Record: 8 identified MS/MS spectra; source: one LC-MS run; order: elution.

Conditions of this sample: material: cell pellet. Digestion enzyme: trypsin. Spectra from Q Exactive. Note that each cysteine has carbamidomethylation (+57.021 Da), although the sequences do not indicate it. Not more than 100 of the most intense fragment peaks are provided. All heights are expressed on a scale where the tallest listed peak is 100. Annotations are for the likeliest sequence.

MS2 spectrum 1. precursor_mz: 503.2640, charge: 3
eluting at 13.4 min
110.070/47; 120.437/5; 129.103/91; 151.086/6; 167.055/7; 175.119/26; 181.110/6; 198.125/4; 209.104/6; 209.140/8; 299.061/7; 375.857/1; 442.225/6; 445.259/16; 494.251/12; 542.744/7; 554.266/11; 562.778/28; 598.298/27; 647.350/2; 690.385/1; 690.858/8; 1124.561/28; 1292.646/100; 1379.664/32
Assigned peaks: y1+ +R at 175.119, y3+ +NR at 445.259, y8++ at 494.251, y9+ +H at 1124.561, y9++ at 562.778, y10++ +A at 598.298, y11+ +P at 1292.646, y12+ +S at 1379.664, y9-NH3++ at 554.266, b2-H2O+ at 198.125, int(AH-CO) at 181.110, int(AH) at 209.104, imm H at 110.070
Best match: KSPAHVQGEENRR (confident, 99%)
Modifications: none | Calculated monoisotopic mass: 1506.7651 Da | Precursor mass error: +3.3 ppm | Bonds covered: 7 of 12

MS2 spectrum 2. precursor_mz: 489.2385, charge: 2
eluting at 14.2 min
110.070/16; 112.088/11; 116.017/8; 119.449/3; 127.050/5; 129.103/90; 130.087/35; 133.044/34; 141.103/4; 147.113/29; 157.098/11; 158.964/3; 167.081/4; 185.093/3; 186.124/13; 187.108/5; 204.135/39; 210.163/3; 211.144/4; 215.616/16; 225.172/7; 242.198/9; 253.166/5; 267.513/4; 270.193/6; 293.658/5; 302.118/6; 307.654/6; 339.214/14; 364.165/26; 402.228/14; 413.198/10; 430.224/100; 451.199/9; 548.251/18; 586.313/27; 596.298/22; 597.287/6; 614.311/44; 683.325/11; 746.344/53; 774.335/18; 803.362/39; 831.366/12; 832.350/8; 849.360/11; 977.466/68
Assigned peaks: y1+ +K at 147.113, y2+ +G at 204.135, y3+ +C at 364.165, y4+ +S at 451.199, y5+ +P at 548.251, b2+ +RL at 270.193, b3+ +C at 430.224, b5+ +PS at 614.311, b5++ at 307.654, b6+ +C at 774.335, b7+ +G at 831.366, y1-H2O+ at 129.103, y1-NH3+ at 130.087, y2-H2O+ at 186.124, y2-NH3+ at 187.108, y7-H2O+ at 803.362, b2-NH3+ at 253.166, b3-NH3+ at 413.198, b5-H2O+ at 596.298, b5-NH3+ at 597.287, a2+ at 242.198, a3+ at 402.228, a5+ at 586.313, a6+ at 746.344, parent+ at 977.466, int(PS-CO) at 157.098, int(PS-H2O) at 167.081, int(PS) at 185.093, imm R-NH3 at 112.088, imm C(cam) at 133.044
Best match: RLCPSCGK (confident, 99%)
Modifications: only the fixed ones | Calculated monoisotopic mass: 976.4583 Da | Precursor mass error: +4.3 ppm | Bonds covered: 6 of 7

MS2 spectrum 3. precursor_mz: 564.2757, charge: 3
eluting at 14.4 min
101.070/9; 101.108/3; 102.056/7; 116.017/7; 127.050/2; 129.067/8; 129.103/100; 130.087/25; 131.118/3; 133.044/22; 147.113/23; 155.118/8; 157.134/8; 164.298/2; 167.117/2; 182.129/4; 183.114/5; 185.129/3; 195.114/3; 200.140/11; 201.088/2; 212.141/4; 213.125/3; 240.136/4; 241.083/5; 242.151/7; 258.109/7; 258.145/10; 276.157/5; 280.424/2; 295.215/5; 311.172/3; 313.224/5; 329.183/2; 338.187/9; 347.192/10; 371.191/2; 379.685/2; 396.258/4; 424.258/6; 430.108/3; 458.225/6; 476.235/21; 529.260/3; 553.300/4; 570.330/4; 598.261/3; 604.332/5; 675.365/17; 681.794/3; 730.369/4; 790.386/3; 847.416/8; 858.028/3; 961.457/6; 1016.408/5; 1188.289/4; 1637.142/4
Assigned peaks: y1+ +K at 147.113, y2+ +E at 276.157, y3+ +A at 347.192, y4+ +E at 476.235, y5+ +K at 604.332, y6+ +A at 675.365, y6++ at 338.187, y7+ +D at 790.386, y8+ +G at 847.416, y9+ +N at 961.457, b2+ +KA at 200.140, b3+ +L at 313.224, b5+ +QE at 570.330, y1-H2O+ at 129.103, y1-NH3+ at 130.087, y2-H2O+ at 258.145, y3-H2O+ at 329.183, y4-H2O+ at 458.225, b2-H2O+ at 182.129, b2-NH3+ at 183.114, b3-H2O+ at 295.215, b4-NH3+ at 424.258, b4-H2O++ at 212.141, b5-NH3+ at 553.300, a1+ at 101.108, int(AL-CO) at 157.134, int(AL) at 185.129, int(EA) at 201.088, int(LQ) at 242.151, int(QE) at 258.109, int(LQE) at 371.191, imm Q at 101.070, imm E at 102.056, imm C(cam) at 133.044
Best match: KALQECNGDAKEAEK (confident, 99%)
Modifications: only the fixed ones | Calculated monoisotopic mass: 1689.7992 Da | Precursor mass error: +3.6 ppm | Bonds covered: 12 of 14

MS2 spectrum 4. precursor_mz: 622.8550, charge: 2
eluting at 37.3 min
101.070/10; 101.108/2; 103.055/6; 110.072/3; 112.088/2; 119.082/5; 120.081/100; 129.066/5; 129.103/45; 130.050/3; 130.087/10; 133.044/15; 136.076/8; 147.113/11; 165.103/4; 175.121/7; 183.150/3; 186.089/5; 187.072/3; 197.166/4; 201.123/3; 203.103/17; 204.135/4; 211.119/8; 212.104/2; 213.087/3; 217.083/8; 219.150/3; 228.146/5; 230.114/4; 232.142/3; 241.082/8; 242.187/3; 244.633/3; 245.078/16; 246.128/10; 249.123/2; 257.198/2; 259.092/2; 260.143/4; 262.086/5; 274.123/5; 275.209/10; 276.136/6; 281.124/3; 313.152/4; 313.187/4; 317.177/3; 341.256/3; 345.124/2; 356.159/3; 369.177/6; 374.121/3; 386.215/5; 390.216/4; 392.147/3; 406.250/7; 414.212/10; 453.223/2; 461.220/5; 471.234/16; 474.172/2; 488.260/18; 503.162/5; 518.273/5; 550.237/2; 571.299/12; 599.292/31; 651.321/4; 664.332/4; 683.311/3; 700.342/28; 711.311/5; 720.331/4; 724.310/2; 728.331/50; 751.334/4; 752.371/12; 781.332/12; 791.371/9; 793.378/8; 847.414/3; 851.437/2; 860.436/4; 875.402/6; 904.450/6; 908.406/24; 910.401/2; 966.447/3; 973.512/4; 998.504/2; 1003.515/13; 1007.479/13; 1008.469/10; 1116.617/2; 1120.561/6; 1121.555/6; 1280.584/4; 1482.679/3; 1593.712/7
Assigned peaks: y1+ +K at 147.113, y2+ +G at 204.135, y3+ +W at 390.216, y5+ +GA at 518.273, y7+ +SD at 720.331, y8+ +A at 791.371, y9+ +I at 904.450, y10+ +V at 1003.515, y11+ +L at 1116.617, b2+ +KL at 242.187, b3+ +V at 341.256, y1-H2O+ at 129.103, y1-NH3+ at 130.087, a1+ at 101.108
Best match: KLVIASDGAWGK (fairly confident, 90%)
Modifications: none | Calculated monoisotopic mass: 1243.6925 Da | Precursor mass error: +2.4 ppm | Bonds covered: 9 of 11

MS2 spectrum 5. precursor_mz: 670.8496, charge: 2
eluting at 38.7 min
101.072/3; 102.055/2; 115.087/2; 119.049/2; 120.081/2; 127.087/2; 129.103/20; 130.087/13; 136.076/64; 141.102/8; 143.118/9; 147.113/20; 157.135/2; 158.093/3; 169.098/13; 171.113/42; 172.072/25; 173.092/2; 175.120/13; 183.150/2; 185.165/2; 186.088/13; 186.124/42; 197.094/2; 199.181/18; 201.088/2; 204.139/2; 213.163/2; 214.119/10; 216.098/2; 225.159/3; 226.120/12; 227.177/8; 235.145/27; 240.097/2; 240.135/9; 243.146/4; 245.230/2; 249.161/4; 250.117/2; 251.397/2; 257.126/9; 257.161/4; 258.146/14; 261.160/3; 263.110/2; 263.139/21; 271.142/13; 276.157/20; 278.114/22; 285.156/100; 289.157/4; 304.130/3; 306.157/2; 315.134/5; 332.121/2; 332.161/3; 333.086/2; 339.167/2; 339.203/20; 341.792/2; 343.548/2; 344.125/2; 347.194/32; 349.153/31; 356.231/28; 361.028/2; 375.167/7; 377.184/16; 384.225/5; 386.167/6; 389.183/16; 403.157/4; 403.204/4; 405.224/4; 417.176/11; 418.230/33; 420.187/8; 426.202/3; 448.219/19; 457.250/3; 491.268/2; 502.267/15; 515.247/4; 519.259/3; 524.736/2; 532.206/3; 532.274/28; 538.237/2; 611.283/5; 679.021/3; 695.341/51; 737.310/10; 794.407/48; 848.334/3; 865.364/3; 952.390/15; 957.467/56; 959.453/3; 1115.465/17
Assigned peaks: y1+ +K at 147.113, y2+ +E at 276.157, y3+ +A at 347.194, y4+ +A at 418.230, y5+ +N at 532.274, y6+ +Y at 695.341, y7+ +V at 794.407, y8+ +Y at 957.467, b2+ +LG at 171.113, b3+ +N at 285.156, b4+ +V at 384.225, y1-H2O+ at 129.103, y1-NH3+ at 130.087, y2-H2O+ at 258.146, y5-NH3+ at 515.247, y6-H2O++ at 339.167, a2+ at 143.118, a3+ at 257.161, a4+ at 356.231, int(NA-CO) at 158.093, int(GN) at 172.072, int(AE-CO) at 173.092, int(NA) at 186.088, int(NV-CO) at 186.124, int(AE) at 201.088, int(NV) at 214.119, int(VY-CO) at 235.145, int(YN-CO) at 250.117, int(NAA) at 257.126, int(VY) at 263.139, int(GNV) at 271.142, int(YN) at 278.114, int(YNA) at 349.153, int(NVY) at 377.184, int(NAAE) at 386.167, int(YNAA) at 420.187, int(YVY) at 426.202, int(VYNA) at 448.219, imm E at 102.055, imm Y at 136.076
Best match: LGNVYVYNAAEK (confident, 99%)
Modifications: none | Calculated monoisotopic mass: 1339.6772 Da | Precursor mass error: +5.5 ppm | Bonds covered: 10 of 11

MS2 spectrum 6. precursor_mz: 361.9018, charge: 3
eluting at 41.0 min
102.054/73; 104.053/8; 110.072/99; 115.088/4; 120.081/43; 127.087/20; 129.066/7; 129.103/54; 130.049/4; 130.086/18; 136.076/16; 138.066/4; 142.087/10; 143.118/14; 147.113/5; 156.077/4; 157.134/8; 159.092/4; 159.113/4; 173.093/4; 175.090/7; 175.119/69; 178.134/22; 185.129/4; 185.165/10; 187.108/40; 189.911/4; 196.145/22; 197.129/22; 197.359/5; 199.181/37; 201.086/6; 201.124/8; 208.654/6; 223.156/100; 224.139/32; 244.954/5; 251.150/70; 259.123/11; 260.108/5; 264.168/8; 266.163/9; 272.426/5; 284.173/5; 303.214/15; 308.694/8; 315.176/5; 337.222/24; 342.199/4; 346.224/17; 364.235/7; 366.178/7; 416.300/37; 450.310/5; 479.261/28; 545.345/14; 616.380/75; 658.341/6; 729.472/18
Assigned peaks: y1+ +R at 175.119, y2+ +K at 303.214, y3+ +L at 416.300, y3++ at 208.654, y4+ +E at 545.345, y5+ +A at 616.380, y5++ at 308.694, y6+ +I at 729.472, y4-H2O++ at 264.168, b2-H2O+ at 224.139, b3-H2O+ at 337.222, b4-H2O+ at 450.310, imm E at 102.054
Best match: QLLIAELKR (confident, 99%)
Modifications: none | Calculated monoisotopic mass: 1082.6812 Da | Precursor mass error: +2.2 ppm | Bonds covered: 6 of 8

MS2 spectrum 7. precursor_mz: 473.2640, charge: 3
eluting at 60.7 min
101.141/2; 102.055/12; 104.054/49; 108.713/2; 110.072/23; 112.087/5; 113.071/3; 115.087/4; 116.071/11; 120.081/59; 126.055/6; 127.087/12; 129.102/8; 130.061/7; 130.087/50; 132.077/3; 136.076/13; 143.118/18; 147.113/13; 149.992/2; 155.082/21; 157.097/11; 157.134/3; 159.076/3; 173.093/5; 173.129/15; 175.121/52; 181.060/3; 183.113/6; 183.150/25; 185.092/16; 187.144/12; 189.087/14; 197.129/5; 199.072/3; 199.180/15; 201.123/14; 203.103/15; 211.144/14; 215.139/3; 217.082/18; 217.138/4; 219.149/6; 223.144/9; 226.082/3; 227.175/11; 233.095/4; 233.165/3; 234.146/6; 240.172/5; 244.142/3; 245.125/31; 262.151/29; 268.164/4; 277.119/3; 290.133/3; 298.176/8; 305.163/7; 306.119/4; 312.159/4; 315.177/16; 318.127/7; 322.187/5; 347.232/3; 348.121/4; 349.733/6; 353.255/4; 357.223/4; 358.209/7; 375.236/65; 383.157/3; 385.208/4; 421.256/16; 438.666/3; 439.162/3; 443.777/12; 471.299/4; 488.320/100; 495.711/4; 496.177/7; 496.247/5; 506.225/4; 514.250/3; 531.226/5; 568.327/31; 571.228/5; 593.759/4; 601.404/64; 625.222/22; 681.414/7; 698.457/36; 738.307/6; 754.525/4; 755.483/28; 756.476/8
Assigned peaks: y1+ +R at 175.121, y2+ +S at 262.151, y3+ +L at 375.236, y4+ +L at 488.320, y5+ +L at 601.404, y6+ +P at 698.457, y6++ at 349.733, y7+ +G at 755.483, b2+ +TT at 203.103, y2-H2O+ at 244.142, y2-NH3+ at 245.125, y3-H2O+ at 357.223, y3-NH3+ at 358.209, y4-NH3+ at 471.299, b2-H2O+ at 185.092, b3-H2O+ at 298.176, b4-H2O+ at 385.208, b5-H2O+ at 514.250, int(GP-CO) at 127.087, int(GP) at 155.082, int(IS-CO) at 173.129, int(IS-H2O) at 183.113, int(PL-CO) at 183.150, int(TI-CO) at 187.144, int(SE-CO) at 189.087, int(TI-H2O) at 197.129, int(SE-H2O) at 199.072, int(LL-CO) at 199.180, int(IS) at 201.123, int(PL) at 211.144, int(TI) at 215.139, int(SE) at 217.082, int(LL) at 227.175, int(GPL) at 268.164, int(SEM) at 348.121, imm E at 102.055, imm M at 104.054, imm R-NH3 at 112.087
Best match: TTISEMGPLLLSR (confident, 99%)
Modifications: none | Calculated monoisotopic mass: 1416.7647 Da | Precursor mass error: +3.9 ppm | Bonds covered: 8 of 12

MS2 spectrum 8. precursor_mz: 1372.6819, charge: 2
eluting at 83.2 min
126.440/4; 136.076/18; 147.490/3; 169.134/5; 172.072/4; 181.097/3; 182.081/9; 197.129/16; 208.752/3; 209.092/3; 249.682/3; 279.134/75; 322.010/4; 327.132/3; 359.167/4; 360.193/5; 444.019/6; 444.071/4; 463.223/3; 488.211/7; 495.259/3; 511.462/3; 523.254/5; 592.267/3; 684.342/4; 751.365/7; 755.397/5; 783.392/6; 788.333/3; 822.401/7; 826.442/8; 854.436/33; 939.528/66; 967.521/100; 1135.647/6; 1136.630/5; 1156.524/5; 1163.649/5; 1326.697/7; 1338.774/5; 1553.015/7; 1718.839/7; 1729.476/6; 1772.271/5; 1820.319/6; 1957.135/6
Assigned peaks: y1+ +Y at 182.081, y2+ +P at 279.134, b3+ +SDR at 359.167, b4+ +E at 488.211, b7+ +PVV at 783.392, b8+ +A at 854.436, b9+ +I at 967.521, b11+ +PV at 1163.649, b12+ +Y at 1326.697, a8+ at 826.442, a9+ at 939.528, a11+ at 1135.647, int(PV-CO) at 169.134, int(GN) at 172.072, int(PV) at 197.129, int(YY) at 327.132, int(PVY) at 360.193, int(PVYY) at 523.254, int(PVYYLD) at 751.365, imm Y at 136.076
Best match: SDREPVVAIPVYYLDAYGNITEPY (fairly confident, 90%)
Modifications: none | Calculated monoisotopic mass: 2743.3381 Da | Precursor mass error: +4.1 ppm | Bonds covered: 9 of 23